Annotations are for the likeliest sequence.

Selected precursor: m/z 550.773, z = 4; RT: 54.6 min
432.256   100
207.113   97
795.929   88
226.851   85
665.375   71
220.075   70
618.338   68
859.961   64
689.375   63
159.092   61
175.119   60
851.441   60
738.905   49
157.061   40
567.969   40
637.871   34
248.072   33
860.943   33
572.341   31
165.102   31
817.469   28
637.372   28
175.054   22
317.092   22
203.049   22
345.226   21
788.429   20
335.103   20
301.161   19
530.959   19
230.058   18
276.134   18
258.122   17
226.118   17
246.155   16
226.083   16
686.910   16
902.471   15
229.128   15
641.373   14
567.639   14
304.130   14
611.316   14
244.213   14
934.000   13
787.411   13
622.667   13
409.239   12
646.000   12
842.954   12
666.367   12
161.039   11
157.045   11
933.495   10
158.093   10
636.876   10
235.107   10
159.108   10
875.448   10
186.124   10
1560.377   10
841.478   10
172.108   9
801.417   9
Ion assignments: y_1 at 175.119; y_2 at 246.155; y_3 at 345.226; y_4 at 432.256; y_5 at 618.338; y_6 at 689.375; y_7 at 817.469; y_7++ at 409.239; y_10++ at 572.341; y_12++ at 665.375; y_13++ at 738.905; y_14++ at 795.929; y_14+++ at 530.959; y_15++ at 859.961; y_16++ at 933.495; y_16+++ at 622.667; b_2 at 248.072; b_3 at 335.103; y_1-NH3 at 158.093; y_2-NH3 at 229.128; y_5-NH3++ at 301.161; y_14-NH3++ at 787.411; y_15-NH3++ at 851.441; b_2-H2O at 230.058; b_3-H2O at 317.092; a_2 at 220.075; internal SF-CO at 207.113; internal SF at 235.107; internal FQ at 276.134; W immonium at 159.092; y_16++ isotope at 934.000
Interpretation: C(cam)SSFQNFGERAVKAWSVAR
Confidence in the match: almost certain
Other candidates: none
Modified residues: carbamidomethylation on C1
Chemical formula: C96H146N30O28S
Theoretical neutral mass: 2199.0644 Da
Explained intensity: 65%
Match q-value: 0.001
Protein: Albumin (ALB, P35747)
Residues: 223-241
Stretches of unproven order: C1-S2, G8-E9, R10-V12

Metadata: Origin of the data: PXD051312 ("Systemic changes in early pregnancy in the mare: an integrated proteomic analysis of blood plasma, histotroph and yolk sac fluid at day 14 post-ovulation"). Species: Equus caballus. Recorded for this sample: health: non-pregnant; time: day 14 post-ovulation. Proteolytic enzyme: trypsin. Fragmented by HCD.